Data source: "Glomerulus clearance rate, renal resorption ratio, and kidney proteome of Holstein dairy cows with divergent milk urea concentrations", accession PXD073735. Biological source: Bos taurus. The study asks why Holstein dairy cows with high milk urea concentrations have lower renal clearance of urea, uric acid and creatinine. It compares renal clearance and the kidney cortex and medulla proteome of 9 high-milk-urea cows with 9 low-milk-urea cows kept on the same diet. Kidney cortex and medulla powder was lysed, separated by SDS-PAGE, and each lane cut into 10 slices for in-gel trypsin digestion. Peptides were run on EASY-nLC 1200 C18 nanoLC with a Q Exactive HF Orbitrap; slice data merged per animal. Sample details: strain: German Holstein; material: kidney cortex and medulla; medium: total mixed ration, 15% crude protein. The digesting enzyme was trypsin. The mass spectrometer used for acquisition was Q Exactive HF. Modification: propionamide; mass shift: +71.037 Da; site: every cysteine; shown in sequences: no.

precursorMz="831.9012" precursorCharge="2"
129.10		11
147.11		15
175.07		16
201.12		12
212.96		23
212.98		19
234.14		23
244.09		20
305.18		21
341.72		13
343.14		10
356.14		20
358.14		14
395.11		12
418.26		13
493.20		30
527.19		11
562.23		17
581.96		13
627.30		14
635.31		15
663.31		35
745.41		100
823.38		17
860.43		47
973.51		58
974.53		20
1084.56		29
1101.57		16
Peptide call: SSSNWQLDPTELASK - 99%
PTMs: none | Mass error: -1.1 ppm | Share of listed intensity explained: 63% | Neutral mass: 1661.788 Da | Termini: one end was not made by the enzyme
Fragment matches:
129.10		11 [y1-H2O]
147.11		15 [y1]
175.07		16 [b2]
201.12		12 [?]
212.96		23 [?]
212.98		19 [?]
234.14		23 [y2]
244.09		20 [b3-H2O]
305.18		21 [y3]
341.72		13 [?]
343.14		10 [?]
356.14		20 [?]
358.14		14 [b4-H2O]
395.11		12 [?]
418.26		13 [y4]
493.20		30 [?]
527.19		11 [?]
562.23		17 [b5]
581.96		13 [?]
627.30		14 [?]
635.31		15 [?]
663.31		35 [?]
745.41		100 [y7]
823.38		17 [prec-NH3²⁺]
860.43		47 [y8]
973.51		58 [y9]
974.53		20 [?]
1084.56		29 [y10-NH3]
1101.57		16 [y10]